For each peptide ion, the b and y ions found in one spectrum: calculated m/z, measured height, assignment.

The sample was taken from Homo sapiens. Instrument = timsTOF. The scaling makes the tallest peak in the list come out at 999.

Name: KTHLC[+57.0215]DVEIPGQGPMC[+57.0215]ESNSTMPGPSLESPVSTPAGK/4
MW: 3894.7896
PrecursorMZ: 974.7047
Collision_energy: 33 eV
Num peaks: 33
372.224 252 y4
378.716 367 y8 2+
422.232 685 y9 2+
473.272 116 y5
492.234 347 b8 2+
548.776 636 b9 2+
560.304 264 y6
586.812 371 y12 2+
597.303 475 b10 2+
635.338 467 y13 2+
659.372 285 y7
689.843 615 b12 2+
712.375 999 y15 2+
718.354 363 b13 2+
756.425 347 y8
777.895 351 y16 2+
843.457 173 y9
972.500 285 y10
976.937 103 b17 2+
1020.453 413 b18 2+
1085.584 198 y11
1096.546 231 b9
1120.990 140 b20 2+
1171.514 388 b21 2+
1172.616 182 y12
1237.034 359 b22 2+
1269.668 219 y13
1314.072 153 b24 2+
1378.678 173 b12
1400.633 252 y28 2+
1423.743 194 y15
1462.656 392 b27 2+
1527.177 384 b28 2+

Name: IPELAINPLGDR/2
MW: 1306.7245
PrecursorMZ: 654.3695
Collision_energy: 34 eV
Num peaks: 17
211.144 215 b2
340.187 688 b3
347.167 223 y3
453.271 296 b4
460.251 142 y4
524.308 380 b5
557.304 688 y5
637.392 553 b6
671.347 999 y6
751.435 641 b7
784.431 522 y7
848.488 277 b8
855.468 949 y8
968.552 242 y9
1097.595 638 y10
1133.620 173 b11
1194.648 169 y11

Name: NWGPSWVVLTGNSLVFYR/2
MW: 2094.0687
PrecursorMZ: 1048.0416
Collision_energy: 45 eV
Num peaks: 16
338.182 585 y2
485.251 328 y3
542.236 398 b5
584.319 656 y4
784.435 999 y6
827.383 468 b7
898.478 726 y7
926.452 944 b8
955.500 578 y8
1039.536 640 b9
1056.547 406 y9
1140.584 258 b10
1169.631 617 y10
1268.700 367 y11
1367.768 289 y12
1610.833 500 b15

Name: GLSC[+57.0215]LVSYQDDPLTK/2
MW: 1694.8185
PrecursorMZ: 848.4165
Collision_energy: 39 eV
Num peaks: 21
258.145 283 b3
361.245 220 y3
418.175 500 b4
458.297 723 y4
531.260 371 b5
573.324 375 y5
630.328 999 b6
688.351 330 y6
717.360 430 b7
816.410 540 y7
880.423 239 b8
979.473 507 y8
1008.482 169 b9
1066.505 470 y9
1123.509 191 b10
1165.573 422 y10
1238.536 231 b11
1278.658 316 y11
1438.688 283 y12
1448.673 206 b13
1525.720 275 y13

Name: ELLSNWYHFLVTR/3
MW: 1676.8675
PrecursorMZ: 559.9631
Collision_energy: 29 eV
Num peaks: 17
243.134 295 b2
276.167 748 y2
375.235 130 y3
386.727 402 y6 2+
468.259 367 y7 2+
488.319 130 y4
561.298 350 y8 2+
618.320 299 y9 2+
635.388 367 y5
661.836 999 y10 2+
718.378 755 y11 2+
772.446 398 y6
774.920 367 y12 2+
935.510 216 y7
1121.589 158 y8
1235.632 192 y9
1322.664 230 y10

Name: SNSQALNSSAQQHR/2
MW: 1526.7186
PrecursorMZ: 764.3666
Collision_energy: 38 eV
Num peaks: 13
312.178 999 y2
417.173 507 b4
488.210 779 b5
568.295 825 y4
601.294 810 b6
639.332 507 y5
726.364 538 y6
802.369 348 b8
813.396 689 y7
927.439 757 y8
1040.523 492 y9
1111.560 545 y10
1239.619 363 y11

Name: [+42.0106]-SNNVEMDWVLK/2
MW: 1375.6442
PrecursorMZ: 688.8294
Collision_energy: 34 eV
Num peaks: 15
244.093 123 b2
260.197 82 y2
358.136 356 b3
359.265 223 y3
457.204 214 b4
545.345 158 y4
586.247 86 b5
660.372 123 y5
717.287 78 b6
791.412 175 y6
832.314 65 b7
920.455 999 y7
1018.393 66 b8
1019.523 269 y8
1133.566 151 y9

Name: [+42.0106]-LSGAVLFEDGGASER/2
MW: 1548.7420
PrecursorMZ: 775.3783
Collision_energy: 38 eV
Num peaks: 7
300.155 628 b3
371.193 370 b4
470.261 999 b5
583.345 580 b6
967.412 575 y9
974.483 500 b9
1179.564 344 y11

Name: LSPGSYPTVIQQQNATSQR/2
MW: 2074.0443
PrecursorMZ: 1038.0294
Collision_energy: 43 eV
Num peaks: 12
303.178 806 y2
390.210 457 y3
491.257 478 y4
605.293 999 b6
702.346 414 b7
803.393 264 b8
902.462 478 b9
932.454 820 y8
1015.546 464 b10
1060.513 235 y9
1173.597 400 y10
1470.766 649 y13

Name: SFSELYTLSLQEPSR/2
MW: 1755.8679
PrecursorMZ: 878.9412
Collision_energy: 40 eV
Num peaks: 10
359.204 408 y3
451.182 747 b4
488.246 556 y4
564.266 981 b5
616.305 999 y5
729.389 547 y6
816.421 990 y7
929.505 730 y8
941.461 365 b8
1193.616 782 y10

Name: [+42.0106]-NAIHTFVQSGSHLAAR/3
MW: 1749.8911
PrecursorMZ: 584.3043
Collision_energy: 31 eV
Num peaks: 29
228.098 523 b2
317.193 306 y3
327.688 999 y6 2+
341.182 174 b3
356.198 551 y7 2+
399.714 514 y8 2+
430.277 325 y4
463.744 613 y9 2+
478.241 415 b4
513.278 504 y10 2+
520.762 533 b9 2+
567.336 429 y5
579.289 165 b5
586.812 551 y11 2+
592.788 561 b11 2+
637.336 679 y12 2+
661.318 533 b12 2+
705.865 773 y13 2+
711.390 236 y7
717.860 514 b13 2+
753.378 174 b14 2+
762.408 613 y14 2+
797.926 514 y15 2+
798.422 283 y8
825.425 198 b7
926.480 589 y9
1025.549 170 y10
1097.537 320 b10
1172.617 420 y11